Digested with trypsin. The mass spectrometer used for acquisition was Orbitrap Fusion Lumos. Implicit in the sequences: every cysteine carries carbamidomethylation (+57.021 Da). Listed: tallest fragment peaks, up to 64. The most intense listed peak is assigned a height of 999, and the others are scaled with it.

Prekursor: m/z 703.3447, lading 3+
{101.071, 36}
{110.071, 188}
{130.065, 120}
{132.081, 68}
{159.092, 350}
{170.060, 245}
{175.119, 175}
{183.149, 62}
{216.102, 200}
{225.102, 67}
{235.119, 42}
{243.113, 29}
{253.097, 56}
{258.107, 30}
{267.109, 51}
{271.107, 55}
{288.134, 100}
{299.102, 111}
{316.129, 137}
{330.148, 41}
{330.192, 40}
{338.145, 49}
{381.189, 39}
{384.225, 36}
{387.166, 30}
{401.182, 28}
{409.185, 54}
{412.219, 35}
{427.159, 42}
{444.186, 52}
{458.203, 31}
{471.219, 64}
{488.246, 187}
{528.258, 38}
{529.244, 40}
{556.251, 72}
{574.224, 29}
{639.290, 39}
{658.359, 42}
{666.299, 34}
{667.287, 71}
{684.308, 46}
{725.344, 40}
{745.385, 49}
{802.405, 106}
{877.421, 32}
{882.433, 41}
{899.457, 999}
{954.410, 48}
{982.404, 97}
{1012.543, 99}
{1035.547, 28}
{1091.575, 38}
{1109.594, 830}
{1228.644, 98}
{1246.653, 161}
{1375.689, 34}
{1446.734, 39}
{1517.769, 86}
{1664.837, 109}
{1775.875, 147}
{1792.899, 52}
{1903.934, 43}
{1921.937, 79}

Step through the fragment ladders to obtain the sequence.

From precursor m/z 703.3447 and charge 3+, the neutral mass comes to 2107.012 Da.

y series, read from the C-terminus, starting from water plus a proton (19.018):
y1 175.119: +156.101 = R
y 488.246: +313.127 = a stretch that the mass alone does not identify
y 745.385: +257.139 = a gap consistent with E + K, or R + T
y 802.405: +57.020 = G
y 899.457: +97.052 = P
y 1012.543: +113.086 = L/I
y 1109.594: +97.051 = P
y 1246.653: +137.059 = H
y 1375.689: +129.036 = E
y 1446.734: +71.045 = A
y 1517.769: +71.035 = A
y 1664.837: +147.068 = F
y 1792.899: +128.062 = Q
y 1921.937: +129.038 = E
How far from the last y ion to MH+? 186.08 = W

b series, N-terminal residue first, counted from a proton (1.007):
b2 316.129: +315.122 = a gap consistent with E + W
b3 444.186: +128.057 = Q

That gives WEQFAAEHPLPG<gap 257.139><gap 313.127>R; these steps do not settle the rest. I and L are not distinguished.

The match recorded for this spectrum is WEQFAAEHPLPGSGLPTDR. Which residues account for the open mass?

- SGL: calculated 257.138, observed 257.139
- PTD: calculated 313.127, observed 313.127
Whole peptide: calculated 2107.012 Da, measured 2107.012.

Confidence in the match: 99%
Interpreted peaks:
175.119  y1+
488.246  y4+
745.385  y7+
802.405  y8+
899.457  y9+
1012.543  y10+
1109.594  y11+
1246.653  y12+
1375.689  y13+
1446.734  y14+
1517.769  y15+
1664.837  y16+
1792.899  y17+
1921.937  y18+
316.129  b2+
444.186  b3+
471.219  y4-NH3+
882.433  y9-NH3+
1091.575  y11-H2O+
1228.644  y12-H2O+
1775.875  y17-NH3+
1903.934  y18-H2O+
427.159  b3-NH3+
574.224  b4-NH3+
982.404  b8-NH3+
288.134  a2+
235.119  internal HP
258.107  internal EQ
267.109  internal EH
338.145  internal AEH
409.185  internal AAEH
412.219  internal PGSGL
101.071  imm(Q)
110.071  imm(H)
159.092  imm(W)